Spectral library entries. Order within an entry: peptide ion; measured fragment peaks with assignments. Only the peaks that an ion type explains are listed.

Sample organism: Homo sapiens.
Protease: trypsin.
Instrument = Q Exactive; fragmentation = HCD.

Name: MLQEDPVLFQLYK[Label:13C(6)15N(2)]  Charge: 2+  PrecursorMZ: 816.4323
101.071	73	Imm-Q
102.055	9	Imm-E
104.053	24	Imm-M
120.081	46	Imm-F
136.076	30	Imm-Y
137.116	23	y1-H2O
155.127	20	y1
217.137	100	a2
245.131	25	b2
310.211	15	internal PVL
312.153	8	internal DPV
318.190	24	y2
355.124	22	internal QED-H2O
371.189	4	internal LQE
373.135	18	internal QED
373.189	19	b3
389.218	23	internal LFQ
425.239	8	internal DPVL
431.275	14	y3
441.198	6	internal EDPV
457.282	7	internal PVLF
486.216	5	internal LQED
502.300	4	internal LFQL
541.324	6	y4-H2O
542.310	9	y4-NH3
559.331	16	y4
585.338	12	internal PVLFQ
685.363	9	y11-H2O++
698.423	8	internal PVLFQL
706.400	26	y5
819.484	25	y6
909.441	5	b8-NH3
918.557	5	y7
1015.605	54	y8
1130.625	16	y9
1259.671	12	y10
1370.695	6	y11-NH3
Chance of being right: 0.99

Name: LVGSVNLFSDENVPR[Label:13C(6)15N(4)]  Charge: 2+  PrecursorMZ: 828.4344
120.081	21	Imm-F
145.060	5	internal GS
157.097	3	internal VG
159.112	6	internal SV-CO
185.128	13	y1
185.164	94	a2
187.107	3	internal SV
200.139	10	internal NL-CO
213.159	50	b2
214.118	12	internal VN
226.118	28	internal VGS-H2O
228.134	13	internal NL
233.165	2	internal LF-CO
244.129	13	internal VGS
261.157	3	internal LF
270.181	15	b3
282.179	67	y2
301.150	6	internal SVN
327.202	6	internal VNL
329.218	8	a4
339.202	26	b4-H2O
343.198	2	internal VGSV
357.213	17	b4
358.171	7	internal GSVN
375.204	5	internal NLF
381.248	11	y3
414.232	3	internal SVNL
438.272	6	b5-H2O
440.211	3	internal ENVP
495.290	18	y4
552.314	3	b6-H2O
553.302	7	b6-NH3
570.323	6	b6
624.332	38	y5
666.382	3	b7-NH3
683.403	2	b7
739.360	13	y6
826.390	66	y7
955.440	4	y8-H2O
973.458	100	y8
1086.541	32	y9
1183.558	10	y10-NH3
1200.583	65	y10
1299.656	17	y11
1443.707	33	y13
Chance of being right: 0.99